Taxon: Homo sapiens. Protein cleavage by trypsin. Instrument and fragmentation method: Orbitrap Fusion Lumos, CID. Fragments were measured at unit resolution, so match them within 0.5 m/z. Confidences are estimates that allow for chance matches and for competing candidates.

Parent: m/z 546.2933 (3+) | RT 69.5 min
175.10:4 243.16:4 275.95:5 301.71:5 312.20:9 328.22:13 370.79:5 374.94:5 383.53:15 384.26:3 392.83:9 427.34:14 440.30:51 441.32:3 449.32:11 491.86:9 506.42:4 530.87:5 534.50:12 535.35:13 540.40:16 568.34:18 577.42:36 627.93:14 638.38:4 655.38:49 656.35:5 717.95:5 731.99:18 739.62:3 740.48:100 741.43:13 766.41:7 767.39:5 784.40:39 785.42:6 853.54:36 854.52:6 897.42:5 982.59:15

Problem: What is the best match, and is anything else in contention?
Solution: [+229.1629]-YIAYIESQGAHR - confident, 99%

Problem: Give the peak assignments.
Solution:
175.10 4 y1
243.16 4 none
275.95 5 none
301.71 5 none
312.20 9 y2
328.22 13 y6²⁺
370.79 5 b4²⁺
374.94 5 none
383.53 15 none
384.26 3 none
392.83 9 y7²⁺
427.34 14 b5²⁺
440.30 51 y4
441.32 3 y4 13C
449.32 11 y8²⁺
491.86 9 b6²⁺
506.42 4 b2
530.87 5 y9²⁺
534.50 12 none
535.35 13 b7²⁺
540.40 16 prec-H2O³⁺
568.34 18 y5
577.42 36 b3
627.93 14 b9²⁺
638.38 4 y6-NH3
655.38 49 y6
656.35 5 y6 13C
717.95 5 none
731.99 18 b11²⁺
739.62 3 none
740.48 100 b4
741.43 13 b4 13C
766.41 7 y7-H2O
767.39 5 none
784.40 39 y7
785.42 6 y7 13C
853.54 36 b5
854.52 6 b5 13C
897.42 5 y8
982.59 15 b6

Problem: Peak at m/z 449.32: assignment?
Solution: For m/z 449.32, the assignment is y8²⁺: the last 8 residues (IESQGAHR), charge 2+.